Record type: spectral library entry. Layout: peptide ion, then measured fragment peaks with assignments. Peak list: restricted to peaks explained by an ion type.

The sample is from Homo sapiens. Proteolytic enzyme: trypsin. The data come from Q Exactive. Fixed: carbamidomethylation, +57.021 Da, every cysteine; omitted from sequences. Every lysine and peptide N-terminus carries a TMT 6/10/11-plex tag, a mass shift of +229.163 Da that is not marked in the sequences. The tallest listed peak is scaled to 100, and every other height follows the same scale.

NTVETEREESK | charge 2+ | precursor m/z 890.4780
* Masse 230.170 Int. 100 <cleaved tag>
* Masse 344.213 Int. 19 <b1>
* Masse 376.275 Int. 13 <y1>
* Masse 445.261 Int. 10 <b2>
* Masse 463.306 Int. 14 <y2>
* Masse 1236.629 Int. 11 <y8>
Reliability: very high

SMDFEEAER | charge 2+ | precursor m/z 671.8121
* Masse 112.087 Int. 11 <R-NH3 immonium>
* Masse 120.081 Int. 32 <F immonium>
* Masse 158.092 Int. 31 <y1-NH3>
* Masse 173.092 Int. 8 <int(EA-CO)>
* Masse 175.119 Int. 100 <y1>
* Masse 183.076 Int. 6 <int(EA-H2O)>
* Masse 201.087 Int. 15 <int(EA)>
* Masse 230.170 Int. 68 <cleaved tag>
* Masse 235.107 Int. 7 <int(DF-CO)>
* Masse 241.081 Int. 5 <int(EE-H2O)>
* Masse 247.074 Int. 9 <int(MD)>
* Masse 249.123 Int. 6 <int(FE-CO)>
* Masse 259.093 Int. 7 <int(EE)>
* Masse 263.102 Int. 6 <int(DF)>
* Masse 277.118 Int. 14 <int(FE)>
* Masse 287.134 Int. 10 <y2-NH3>
* Masse 289.207 Int. 13 <a1>
* Masse 304.161 Int. 6 <y2>
* Masse 317.202 Int. 21 <b1>
* Masse 358.170 Int. 8 <y3-NH3>
* Masse 375.198 Int. 33 <y3>
* Masse 392.146 Int. 6 <int(DFE)>
* Masse 406.162 Int. 8 <int(FEE)>
* Masse 420.247 Int. 6 <a2>
* Masse 448.242 Int. 12 <b2>
* Masse 504.240 Int. 21 <y4>
* Masse 563.269 Int. 95 <b3>
* Masse 682.342 Int. 12 <a4>
* Masse 710.336 Int. 42 <b4>
* Masse 780.350 Int. 58 <y6>
* Masse 811.384 Int. 22 <a5>
* Masse 839.379 Int. 45 <b5>
* Masse 895.375 Int. 11 <y7>
* Masse 940.425 Int. 9 <a6>
* Masse 968.420 Int. 29 <b6>
* Masse 1026.410 Int. 7 <y8>
* Masse 1039.455 Int. 8 <b7>
Reliability: very high

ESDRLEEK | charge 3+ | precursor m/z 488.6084
* Masse 112.087 Int. 12 <R-NH3 immonium>
* Masse 230.170 Int. 100 <cleaved tag>
* Masse 331.217 Int. 11 <a1>
* Masse 359.191 Int. 9 <b4++>
* Masse 359.214 Int. 20 <b1>
* Masse 376.275 Int. 53 <y1>
* Masse 446.246 Int. 12 <b2>
* Masse 452.275 Int. 14 <y5++>
* Masse 480.252 Int. 6 <b6++>
* Masse 505.317 Int. 40 <y2>
* Masse 553.302 Int. 8 <y7++>
* Masse 561.271 Int. 44 <b3>
* Masse 616.349 Int. 14 <y3-H2O>
* Masse 634.359 Int. 27 <y3>
* Masse 700.350 Int. 34 <b4-NH3>
* Masse 747.444 Int. 13 <y4>
* Masse 813.429 Int. 9 <b5-NH3>
Reliability: very high

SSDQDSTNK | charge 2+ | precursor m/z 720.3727
* Masse 230.170 Int. 100 <cleaved tag>
* Masse 317.202 Int. 10 <b1>
* Masse 376.240 Int. 8 <a2>
* Masse 376.276 Int. 24 <y1>
* Masse 404.233 Int. 6 <b2>
* Masse 490.317 Int. 9 <y2>
* Masse 519.260 Int. 39 <b3>
* Masse 591.367 Int. 5 <y3>
* Masse 647.318 Int. 5 <b4>
* Masse 678.400 Int. 24 <y4>
* Masse 762.343 Int. 31 <b5>
Reliability: very high

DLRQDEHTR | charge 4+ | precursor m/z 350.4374
* Masse 110.071 Int. 100 <H immonium>
* Masse 112.087 Int. 12 <R-NH3 immonium>
* Masse 157.108 Int. 4 <y1-H2O>
* Masse 158.092 Int. 14 <y1-NH3>
* Masse 175.119 Int. 45 <y1>
* Masse 198.111 Int. 6 <y3-H2O++>
* Masse 207.116 Int. 8 <y3++>
* Masse 221.103 Int. 13 <int(HT-H2O)>
* Masse 230.170 Int. 28 <cleaved tag>
* Masse 239.114 Int. 3 <int(HT)>
* Masse 249.098 Int. 7 <int(EH-H2O)>
* Masse 258.155 Int. 5 <y2-H2O>
* Masse 259.140 Int. 6 <y2-NH3>
* Masse 262.632 Int. 4 <y4-H2O++>
* Masse 267.108 Int. 4 <int(EH)>
* Masse 270.192 Int. 5 <int(LR)>
* Masse 276.166 Int. 38 <y2>
* Masse 307.694 Int. 7 <b3++>
* Masse 345.197 Int. 50 <b1>
* Masse 371.724 Int. 3 <b4++>
* Masse 395.214 Int. 3 <y3-H2O>
* Masse 400.195 Int. 3 <int(RQD)>
* Masse 413.225 Int. 8 <y3>
* Masse 429.237 Int. 11 <b5++>
* Masse 430.286 Int. 3 <a2>
* Masse 458.281 Int. 5 <b2>
* Masse 513.278 Int. 20 <int(LRQD)>
* Masse 524.256 Int. 3 <y4-H2O>
* Masse 597.355 Int. 4 <b3-NH3>
Reliability: very high